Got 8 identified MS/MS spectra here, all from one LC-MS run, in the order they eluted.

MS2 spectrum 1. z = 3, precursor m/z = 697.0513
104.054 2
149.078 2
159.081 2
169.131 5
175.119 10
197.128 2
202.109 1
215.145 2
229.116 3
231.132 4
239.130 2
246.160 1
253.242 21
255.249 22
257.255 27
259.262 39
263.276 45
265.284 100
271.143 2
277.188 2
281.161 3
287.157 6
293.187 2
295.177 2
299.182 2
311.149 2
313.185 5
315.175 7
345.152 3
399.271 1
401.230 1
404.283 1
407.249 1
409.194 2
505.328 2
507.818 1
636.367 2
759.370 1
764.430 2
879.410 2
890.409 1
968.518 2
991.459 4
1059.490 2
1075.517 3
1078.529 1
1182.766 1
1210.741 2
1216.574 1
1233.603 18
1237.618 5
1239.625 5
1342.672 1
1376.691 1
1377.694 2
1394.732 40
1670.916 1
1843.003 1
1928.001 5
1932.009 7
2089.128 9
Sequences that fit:
- [TMTpro]-NYK[TMTpro]PVMQTTGDAR, 0.90
Fragment annotation: 175.119 y1 | 246.160 y2 | 879.410 y8 | 1075.517 y10 | 1670.916 y12 | 507.818 b3(2+) | 1210.741 b5 | 104.054 immonium M

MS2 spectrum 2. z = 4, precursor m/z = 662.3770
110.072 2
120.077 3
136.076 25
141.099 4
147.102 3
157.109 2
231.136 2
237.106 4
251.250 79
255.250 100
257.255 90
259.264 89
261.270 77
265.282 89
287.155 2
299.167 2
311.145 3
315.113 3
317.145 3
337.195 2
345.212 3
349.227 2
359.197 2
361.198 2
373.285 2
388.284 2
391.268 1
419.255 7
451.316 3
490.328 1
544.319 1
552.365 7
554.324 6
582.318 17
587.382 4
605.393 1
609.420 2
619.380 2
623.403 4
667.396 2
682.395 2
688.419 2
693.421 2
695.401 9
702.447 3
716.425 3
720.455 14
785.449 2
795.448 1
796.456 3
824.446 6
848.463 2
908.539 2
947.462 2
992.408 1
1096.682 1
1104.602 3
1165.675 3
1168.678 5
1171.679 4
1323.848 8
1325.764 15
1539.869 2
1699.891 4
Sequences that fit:
- [TMTpro]-NYLEPGK[TMTpro]EC[Carbamidomethyl]VQPATK[TMTpro], 0.90
Fragment annotation: 451.316 y1 | 552.365 y2 | 623.403 y3 | 720.455 y4 | 419.255 b1 | 582.318 b2 | 695.401 b3 | 824.446 b4 | 1539.869 b8 | 1699.891 b9 | 605.393 y3-H2O | 702.447 y4-H2O | 554.324 a2 | 136.076 immonium Y

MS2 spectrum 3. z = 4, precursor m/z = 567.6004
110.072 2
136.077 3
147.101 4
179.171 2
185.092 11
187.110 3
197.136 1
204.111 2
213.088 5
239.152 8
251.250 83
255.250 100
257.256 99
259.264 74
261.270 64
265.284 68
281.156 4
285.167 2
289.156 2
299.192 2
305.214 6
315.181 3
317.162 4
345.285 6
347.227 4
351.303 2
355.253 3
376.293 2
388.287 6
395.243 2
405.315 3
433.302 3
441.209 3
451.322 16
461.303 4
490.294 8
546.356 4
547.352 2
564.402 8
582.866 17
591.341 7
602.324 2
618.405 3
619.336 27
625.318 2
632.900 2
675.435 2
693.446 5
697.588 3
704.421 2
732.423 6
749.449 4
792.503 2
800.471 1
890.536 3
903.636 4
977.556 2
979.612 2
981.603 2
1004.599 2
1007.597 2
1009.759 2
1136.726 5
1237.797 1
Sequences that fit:
- [TMTpro]-AGGEIK[TMTpro]VPDVELK[TMTpro], 0.90
Fragment annotation: 451.322 y1 | 564.402 y2 | 693.446 y3 | 347.227 y3(2+) | 792.503 y4 | 1004.599 y6 | 490.294 b3 | 619.336 b4 | 732.423 b5 | 582.866 b6(2+) | 675.435 y3-H2O | 591.341 a4 | 704.421 a5 | 305.214 intact tag

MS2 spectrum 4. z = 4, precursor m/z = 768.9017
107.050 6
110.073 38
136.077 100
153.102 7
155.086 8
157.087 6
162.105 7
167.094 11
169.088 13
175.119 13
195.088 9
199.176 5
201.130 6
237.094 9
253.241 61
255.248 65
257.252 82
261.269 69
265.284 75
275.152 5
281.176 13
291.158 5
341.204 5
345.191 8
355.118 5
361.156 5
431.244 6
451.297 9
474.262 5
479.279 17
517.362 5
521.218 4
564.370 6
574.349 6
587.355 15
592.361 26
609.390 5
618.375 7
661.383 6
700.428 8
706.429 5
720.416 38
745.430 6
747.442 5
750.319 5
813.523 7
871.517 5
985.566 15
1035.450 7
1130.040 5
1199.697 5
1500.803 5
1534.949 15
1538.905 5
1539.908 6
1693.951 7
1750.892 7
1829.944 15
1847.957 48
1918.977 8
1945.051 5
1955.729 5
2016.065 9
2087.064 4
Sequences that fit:
- [TMTpro]-SSLQYSSPAPGGHGDQTLGDLLLTPTR, 0.99
Fragment annotation: 175.119 y1 | 474.262 y4 | 587.355 y5 | 700.428 y6 | 813.523 y7 | 985.566 y9 | 1199.697 y11 | 1750.892 y17 | 1847.957 y18 | 1918.977 y19 | 2016.065 y20 | 479.279 b2 | 592.361 b3 | 720.416 b4 | 1829.944 y18-H2O | 574.349 b3-H2O | 564.370 a3 | 110.073 immonium H | 136.077 immonium Y

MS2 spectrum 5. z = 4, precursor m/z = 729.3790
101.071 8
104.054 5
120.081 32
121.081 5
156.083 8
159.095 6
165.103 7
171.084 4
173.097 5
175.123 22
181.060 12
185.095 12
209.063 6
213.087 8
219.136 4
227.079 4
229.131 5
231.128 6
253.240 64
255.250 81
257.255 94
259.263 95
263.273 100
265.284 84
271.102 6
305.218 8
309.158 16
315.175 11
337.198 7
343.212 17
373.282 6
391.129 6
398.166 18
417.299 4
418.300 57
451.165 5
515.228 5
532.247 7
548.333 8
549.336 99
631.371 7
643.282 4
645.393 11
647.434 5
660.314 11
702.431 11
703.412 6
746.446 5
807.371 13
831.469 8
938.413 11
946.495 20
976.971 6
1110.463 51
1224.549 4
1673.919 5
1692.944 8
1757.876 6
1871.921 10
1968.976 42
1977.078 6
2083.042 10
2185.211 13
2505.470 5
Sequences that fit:
- [TMTpro]-LMPGQDPDK[TMTpro]TIGDMFQNQDR, 0.90
Fragment annotation: 532.247 y4 | 807.371 y6 | 938.413 y7 | 1110.463 y9 | 1871.921 y13 | 1968.976 y14 | 418.300 b1 | 549.336 b2 | 703.412 b4 | 831.469 b5 | 946.495 b6 | 1977.078 b13 | 643.282 y5-NH3 | 1673.919 b10-H2O | 398.166 internal PGQD | 451.165 internal GDMF | 101.071 immonium Q | 104.054 immonium M | 120.081 immonium F

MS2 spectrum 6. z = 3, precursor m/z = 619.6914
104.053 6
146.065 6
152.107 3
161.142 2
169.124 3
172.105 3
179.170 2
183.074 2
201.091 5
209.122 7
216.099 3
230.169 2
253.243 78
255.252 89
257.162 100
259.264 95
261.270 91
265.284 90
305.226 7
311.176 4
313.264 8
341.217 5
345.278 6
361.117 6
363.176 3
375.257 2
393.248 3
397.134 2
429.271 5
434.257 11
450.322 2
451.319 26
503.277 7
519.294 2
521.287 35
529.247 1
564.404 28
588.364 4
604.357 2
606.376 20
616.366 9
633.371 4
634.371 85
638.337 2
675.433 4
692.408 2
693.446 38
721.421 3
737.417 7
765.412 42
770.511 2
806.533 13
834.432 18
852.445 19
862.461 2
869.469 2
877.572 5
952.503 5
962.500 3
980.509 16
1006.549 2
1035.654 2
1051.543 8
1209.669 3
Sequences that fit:
- [TMTpro]-ESLMSQAIELK[TMTpro], 0.99
Fragment annotation: 451.319 y1 | 564.404 y2 | 693.446 y3 | 806.533 y4 | 877.572 y5 | 434.257 b1 | 521.287 b2 | 634.371 b3 | 765.412 b4 | 852.445 b5 | 980.509 b6 | 1051.543 b7 | 675.433 y3-H2O | 503.277 b2-H2O | 616.366 b3-H2O | 834.432 b5-H2O | 962.500 b6-H2O | 606.376 a3 | 737.417 a4 | 952.503 a6 | 104.053 immonium M

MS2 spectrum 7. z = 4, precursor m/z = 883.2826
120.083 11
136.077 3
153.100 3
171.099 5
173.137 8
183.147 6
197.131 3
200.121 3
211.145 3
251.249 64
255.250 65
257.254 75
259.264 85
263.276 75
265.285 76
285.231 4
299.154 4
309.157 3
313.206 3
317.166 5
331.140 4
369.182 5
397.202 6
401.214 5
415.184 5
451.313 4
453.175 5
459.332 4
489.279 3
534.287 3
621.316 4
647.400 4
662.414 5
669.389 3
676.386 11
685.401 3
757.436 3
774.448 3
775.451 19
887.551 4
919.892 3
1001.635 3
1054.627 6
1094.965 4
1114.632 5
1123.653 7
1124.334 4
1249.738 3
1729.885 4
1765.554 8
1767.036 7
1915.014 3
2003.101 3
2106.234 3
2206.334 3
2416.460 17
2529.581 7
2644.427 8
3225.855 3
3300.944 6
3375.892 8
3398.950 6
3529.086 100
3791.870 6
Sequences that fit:
- [TMTpro]-IEEVPELPLVVEDK[TMTpro]VEGYK[TMTpro]K[TMTpro], 0.90
Fragment annotation: 451.313 y1 | 2206.334 y11 | 2416.460 y13 | 2529.581 y14 | 676.386 b3 | 775.451 b4 | 1114.632 b7 | 757.436 b4-H2O | 1765.554 prec(2+) | 136.077 immonium Y

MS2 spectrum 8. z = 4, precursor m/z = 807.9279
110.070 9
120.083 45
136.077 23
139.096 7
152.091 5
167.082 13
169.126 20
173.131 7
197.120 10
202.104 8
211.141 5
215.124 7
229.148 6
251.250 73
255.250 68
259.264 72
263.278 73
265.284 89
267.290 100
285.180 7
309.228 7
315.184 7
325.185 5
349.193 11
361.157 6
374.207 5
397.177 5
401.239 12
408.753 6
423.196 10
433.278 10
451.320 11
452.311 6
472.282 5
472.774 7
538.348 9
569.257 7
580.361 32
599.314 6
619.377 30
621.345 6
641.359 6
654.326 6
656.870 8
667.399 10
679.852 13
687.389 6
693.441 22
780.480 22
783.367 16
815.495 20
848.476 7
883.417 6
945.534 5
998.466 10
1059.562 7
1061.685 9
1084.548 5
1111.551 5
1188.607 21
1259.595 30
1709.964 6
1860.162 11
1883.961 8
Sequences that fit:
- [TMTpro]-MTMDTGGIPFAPNLEDINNILESK[TMTpro], 0.90
Fragment annotation: 451.320 y1 | 538.348 y2 | 667.399 y3 | 780.480 y4 | 1059.562 y16(2+) | 783.367 b4 | 998.466 b7 | 1111.551 b8 | 120.083 immonium F

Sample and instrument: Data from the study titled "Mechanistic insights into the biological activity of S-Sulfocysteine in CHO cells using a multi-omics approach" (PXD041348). This sample is of Cricetulus griseus origin. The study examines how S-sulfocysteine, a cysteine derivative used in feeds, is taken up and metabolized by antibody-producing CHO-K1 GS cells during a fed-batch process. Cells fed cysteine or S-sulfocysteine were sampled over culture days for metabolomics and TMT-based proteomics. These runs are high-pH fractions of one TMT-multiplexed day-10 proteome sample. The sample: run type: fraction series; strain: CHO-K1 GS; material: cells; extract: tryptic peptides, high pH reversed-phase fraction; fraction: fraction 3. Protease for the digest: trypsin. Note that the instrument was timsTOF Pro.